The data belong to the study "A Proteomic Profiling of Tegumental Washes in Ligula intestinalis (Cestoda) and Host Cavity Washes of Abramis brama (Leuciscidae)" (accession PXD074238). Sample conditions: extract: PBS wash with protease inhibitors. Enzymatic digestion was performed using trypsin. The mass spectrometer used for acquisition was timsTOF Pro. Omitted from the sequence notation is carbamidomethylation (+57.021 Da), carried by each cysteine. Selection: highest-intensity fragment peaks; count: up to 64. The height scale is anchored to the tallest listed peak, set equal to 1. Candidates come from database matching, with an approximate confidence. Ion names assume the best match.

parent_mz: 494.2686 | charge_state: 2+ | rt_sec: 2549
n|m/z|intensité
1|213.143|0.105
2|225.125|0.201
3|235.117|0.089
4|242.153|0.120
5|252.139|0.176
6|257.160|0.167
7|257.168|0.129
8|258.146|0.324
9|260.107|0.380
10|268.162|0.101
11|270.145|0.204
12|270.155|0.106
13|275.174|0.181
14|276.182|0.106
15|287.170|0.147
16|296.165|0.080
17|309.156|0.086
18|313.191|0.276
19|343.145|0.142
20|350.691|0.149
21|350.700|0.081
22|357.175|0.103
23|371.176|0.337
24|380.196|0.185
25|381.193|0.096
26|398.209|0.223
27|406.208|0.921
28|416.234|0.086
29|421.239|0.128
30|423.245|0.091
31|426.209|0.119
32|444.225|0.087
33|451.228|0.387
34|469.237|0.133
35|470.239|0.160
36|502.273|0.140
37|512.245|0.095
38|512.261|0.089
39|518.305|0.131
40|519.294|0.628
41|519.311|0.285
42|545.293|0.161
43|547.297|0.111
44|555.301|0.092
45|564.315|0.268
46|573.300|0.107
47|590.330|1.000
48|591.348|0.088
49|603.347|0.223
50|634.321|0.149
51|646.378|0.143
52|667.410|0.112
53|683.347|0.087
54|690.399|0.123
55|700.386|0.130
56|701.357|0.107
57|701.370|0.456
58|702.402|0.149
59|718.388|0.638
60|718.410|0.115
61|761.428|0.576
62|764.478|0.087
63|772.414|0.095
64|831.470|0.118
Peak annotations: a2 at 242.153, b2-H2O at 252.139, y2-H2O at 257.160, y2-NH3 at 258.146, int MQ at 260.107, b2 at 270.145, y2 at 275.174, b3-H2O at 380.196, b3 at 398.209, y3 at 406.208, y7²⁺ at 416.234, int QAIM at 444.225, b4-H2O at 451.228, b4 at 469.237, y4-NH3 at 502.273, y4 at 519.294, b5-H2O at 564.315, y5-NH3 at 573.300, y5 at 590.330, y6-NH3 at 701.370, y6 at 718.388, y7 at 831.470
ID: [Formyl]-QLQAIMQK, 90%
Modifications: formylation on the N-terminus | Monoisotopic mass: 986.5219 Da | Matched intensity: 54% | Backbone bonds with an ion: 6 of 7 | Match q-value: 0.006 | Order not shown by the fragments: Q7-K8